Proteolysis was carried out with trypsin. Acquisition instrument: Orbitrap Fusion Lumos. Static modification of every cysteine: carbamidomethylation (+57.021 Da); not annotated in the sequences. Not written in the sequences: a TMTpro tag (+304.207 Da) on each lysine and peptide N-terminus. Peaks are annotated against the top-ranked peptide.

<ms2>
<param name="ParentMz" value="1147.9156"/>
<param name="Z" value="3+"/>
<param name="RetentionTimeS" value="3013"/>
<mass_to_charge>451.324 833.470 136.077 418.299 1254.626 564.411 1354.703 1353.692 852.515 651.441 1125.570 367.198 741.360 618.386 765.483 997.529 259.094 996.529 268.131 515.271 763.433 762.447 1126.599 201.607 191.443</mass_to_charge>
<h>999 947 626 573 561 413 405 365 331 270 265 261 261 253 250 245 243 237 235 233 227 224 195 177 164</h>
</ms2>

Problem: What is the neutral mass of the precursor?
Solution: Taking the proton mass 1.00728 off the m/z and then multiplying by 3 gives 3440.725 Da.

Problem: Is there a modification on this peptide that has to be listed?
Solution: The answer is no.

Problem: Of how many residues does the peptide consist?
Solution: 26 residues in total.

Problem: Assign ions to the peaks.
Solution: 451.324 y1, 564.411 y2, 651.441 y3, 765.483 y4, 852.515 y5, 418.299 b1, 618.386 b3, 762.447 b5, 833.470 b6, 996.529 b7, 1125.570 b8, 1254.626 b9, 1353.692 b10, 259.094 EE internal, 136.077 Imm-Y, 997.529 b7 isotope, 1354.703 b10 isotope

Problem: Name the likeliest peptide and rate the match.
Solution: LAEGSAYEEVPTSVMYSENDISNSIK
Confidence: near certain

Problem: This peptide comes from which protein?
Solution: 1-phosphatidylinositol 4,5-bisphosphate phosphodiesterase gamma-1 (Plcg1, Q62077), residues 466 to 491.

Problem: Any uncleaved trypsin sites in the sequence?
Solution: Count: 0.

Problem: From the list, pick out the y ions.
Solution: y1, y2, y3, y4 and y5.